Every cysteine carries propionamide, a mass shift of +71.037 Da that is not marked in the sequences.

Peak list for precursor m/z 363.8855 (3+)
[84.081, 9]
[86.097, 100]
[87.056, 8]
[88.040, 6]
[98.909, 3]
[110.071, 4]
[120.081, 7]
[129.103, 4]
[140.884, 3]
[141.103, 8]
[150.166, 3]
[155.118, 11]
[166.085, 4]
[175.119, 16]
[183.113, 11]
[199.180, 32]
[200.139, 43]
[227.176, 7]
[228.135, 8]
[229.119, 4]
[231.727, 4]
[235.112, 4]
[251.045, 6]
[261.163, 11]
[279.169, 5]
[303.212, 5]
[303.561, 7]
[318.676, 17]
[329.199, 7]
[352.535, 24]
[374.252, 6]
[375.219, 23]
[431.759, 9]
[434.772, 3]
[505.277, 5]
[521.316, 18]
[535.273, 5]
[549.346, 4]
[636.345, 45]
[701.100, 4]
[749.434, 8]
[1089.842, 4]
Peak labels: 175.119 = y1, 303.212 = y2, 374.252 = y3, 521.316 = y4, 261.163 = y4++, 636.345 = y5, 318.676 = y5++, 749.434 = y6, 375.219 = y6++, 431.759 = y7++, 228.135 = b2, 87.056 = a1, 200.139 = a2, 199.180 = int IL-CO, 227.176 = int IL, 229.119 = int ID, 84.081 = immonium K-NH3, 86.097 = immonium L/I, 88.040 = immonium D, 120.081 = immonium F
Top hit: NILIDFAKR (secure, 99%)
Molecular formula: C50H84N14O13
Mass error: +0.4 ppm
Bonds covered: 7 of 8
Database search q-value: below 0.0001
Protein's organism: Bos taurus

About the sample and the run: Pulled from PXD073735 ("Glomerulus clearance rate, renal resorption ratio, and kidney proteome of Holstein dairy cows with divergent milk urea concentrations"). The sample was sourced from Bos taurus. Sample details: strain: German Holstein; material: kidney cortex and medulla; medium: total mixed ration, 15% crude protein. Enzyme used for proteolysis: trypsin. For these measurements the instrument was Q Exactive HF.